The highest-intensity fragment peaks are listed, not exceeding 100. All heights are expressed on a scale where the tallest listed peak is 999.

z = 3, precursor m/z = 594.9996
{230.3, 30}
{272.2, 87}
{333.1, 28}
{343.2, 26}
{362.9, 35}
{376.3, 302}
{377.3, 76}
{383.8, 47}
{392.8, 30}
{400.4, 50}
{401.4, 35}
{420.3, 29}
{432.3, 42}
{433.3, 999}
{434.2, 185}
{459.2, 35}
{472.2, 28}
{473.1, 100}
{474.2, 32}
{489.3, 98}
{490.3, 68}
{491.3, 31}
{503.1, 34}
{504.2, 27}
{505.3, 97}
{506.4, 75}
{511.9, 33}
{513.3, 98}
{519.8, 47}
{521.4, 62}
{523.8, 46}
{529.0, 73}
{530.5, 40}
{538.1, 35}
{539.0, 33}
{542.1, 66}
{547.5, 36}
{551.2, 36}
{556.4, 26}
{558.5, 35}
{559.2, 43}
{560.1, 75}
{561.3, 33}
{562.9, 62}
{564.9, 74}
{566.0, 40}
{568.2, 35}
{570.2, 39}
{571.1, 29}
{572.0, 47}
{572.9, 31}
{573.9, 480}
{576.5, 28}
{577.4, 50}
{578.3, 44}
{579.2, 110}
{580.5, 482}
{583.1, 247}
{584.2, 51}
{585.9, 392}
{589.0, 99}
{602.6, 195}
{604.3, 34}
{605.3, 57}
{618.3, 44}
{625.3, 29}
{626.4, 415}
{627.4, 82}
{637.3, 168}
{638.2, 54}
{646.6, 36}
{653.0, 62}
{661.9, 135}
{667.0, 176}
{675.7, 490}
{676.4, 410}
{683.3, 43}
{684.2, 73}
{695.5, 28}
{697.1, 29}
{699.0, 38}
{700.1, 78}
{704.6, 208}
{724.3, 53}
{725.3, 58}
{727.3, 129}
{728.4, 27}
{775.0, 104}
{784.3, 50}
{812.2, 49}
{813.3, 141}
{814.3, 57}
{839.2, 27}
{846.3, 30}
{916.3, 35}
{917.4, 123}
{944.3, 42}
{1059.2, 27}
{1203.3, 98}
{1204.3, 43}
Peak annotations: 376.3 is y1, 433.3 is y2, 580.5 is y3, 637.3 is y4, 724.3 is y5, 579.2 is y9(2+), 513.3 is b3, 626.4 is b4, 727.3 is b5, 473.1 is b7(2+), 573.9 is b9(2+), 602.6 is b10(2+), 675.7 is b11(2+), 704.6 is b12(2+), 667.0 is b11-H2O(2+), 589.0 is precursor-H2O(3+), 377.3 is y1 isotope, 434.2 is y2 isotope, 627.4 is b4 isotope, 638.2 is y4 isotope, 728.4 is b5 isotope
ID: (+229.16)-AVLITGC(+57.02)DSGFGK(+229.16)
Estimated probability: 0.99
Mods: a TMT 6/10/11-plex tag on the N-terminus, carbamidomethylation on C7 and a TMT 6/10/11-plex tag on K13
Formula: C73[13C]8H133N17[15N]2O23S
Calculated mass: 1781.9752 Da
Error: +1.0 ppm
Share of listed intensity explained: 51%
Bond coverage: 9 of 12
Protein match: 11-beta-hydroxysteroid dehydrogenase type 2 (HSD11B2, P80365)
Protein positions: 84-96
Precursor neutral mass: 1781.977 Da
Order not shown by the fragments: A1-L3, G6-C7

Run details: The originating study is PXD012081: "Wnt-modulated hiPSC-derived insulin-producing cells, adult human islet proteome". Source organism: Homo sapiens. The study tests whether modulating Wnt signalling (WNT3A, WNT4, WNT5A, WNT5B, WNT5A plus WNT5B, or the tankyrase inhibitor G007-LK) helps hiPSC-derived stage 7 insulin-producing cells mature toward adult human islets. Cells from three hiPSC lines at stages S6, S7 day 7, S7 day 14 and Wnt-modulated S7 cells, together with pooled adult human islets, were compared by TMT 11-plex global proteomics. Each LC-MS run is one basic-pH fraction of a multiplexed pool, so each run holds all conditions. Recorded for this sample: run type: fraction series; material: hiPSC-derived pancreatic endocrine cells and adult pancreatic islets (mixed in TMT pool); extract: basic pH reversed-phase peptide fraction. The digest was prepared with trypsin. The fragmentation method was CID, and the measurements were made on Orbitrap Fusion. Fragments were measured at unit resolution, so match them within 0.5 m/z.